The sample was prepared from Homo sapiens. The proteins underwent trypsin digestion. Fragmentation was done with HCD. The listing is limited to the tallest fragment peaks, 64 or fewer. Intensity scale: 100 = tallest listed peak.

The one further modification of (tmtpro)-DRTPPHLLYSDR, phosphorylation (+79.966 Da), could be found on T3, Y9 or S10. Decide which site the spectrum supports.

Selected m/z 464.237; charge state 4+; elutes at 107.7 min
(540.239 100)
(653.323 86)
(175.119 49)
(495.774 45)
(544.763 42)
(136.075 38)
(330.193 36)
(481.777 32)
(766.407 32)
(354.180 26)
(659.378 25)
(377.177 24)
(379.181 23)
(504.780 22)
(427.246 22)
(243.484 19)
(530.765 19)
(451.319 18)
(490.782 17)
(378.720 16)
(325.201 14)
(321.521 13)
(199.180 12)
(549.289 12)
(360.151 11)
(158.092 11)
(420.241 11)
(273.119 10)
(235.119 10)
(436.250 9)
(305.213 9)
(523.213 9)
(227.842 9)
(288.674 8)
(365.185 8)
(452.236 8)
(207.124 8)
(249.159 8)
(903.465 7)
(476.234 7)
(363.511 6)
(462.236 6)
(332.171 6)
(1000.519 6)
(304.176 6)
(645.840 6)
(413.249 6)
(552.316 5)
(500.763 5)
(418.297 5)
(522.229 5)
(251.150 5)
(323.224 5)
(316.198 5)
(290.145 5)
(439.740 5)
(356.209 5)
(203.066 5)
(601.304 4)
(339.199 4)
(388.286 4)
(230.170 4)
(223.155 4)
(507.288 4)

Checked against y4 at 540.239, b6++ at 544.763 and y5 at 653.323: T3 fits, no fit for Y9. Agreement with y4 at 540.239, b6++ at 544.763 and y5 at 653.323 is found for T3 but not for S10. The site is T3, that is, (tmtpro)-DRT(ph)PPHLLYSDR.

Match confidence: secure
Peak annotations: y1 = 175.119; y2 = 290.145; y3 = 377.177; y4 = 540.239; y5 = 653.323; y6 = 766.407; y7 = 903.465; y7++ = 452.236; y8 = 1000.519; y8++ = 500.763; y9++ = 549.289; b1 = 420.241; b2++ = 288.674; b3++ = 379.181; b5++ = 476.234; b6++ = 544.763; b6+++ = 363.511; b7++ = 601.304; y1-NH3 = 158.092; y2-NH3 = 273.119; y3-NH3 = 360.151; y4-H2O = 522.229; y4-NH3 = 523.213; b3-H3PO4 = 659.378; b3-H3PO4++ = 330.193; b4-H3PO4++ = 378.720; b5-H3PO4++ = 427.246; b6-H3PO4++ = 495.774; b7-H3PO4++ = 552.316; parent-H3PO4++++ = 439.740; int SD = 203.066; int PH-CO = 207.124; int HL-CO = 223.155; int PH = 235.119; int HL = 251.150; int PPH = 332.171; Imm-Y = 136.075; whole tag = 305.213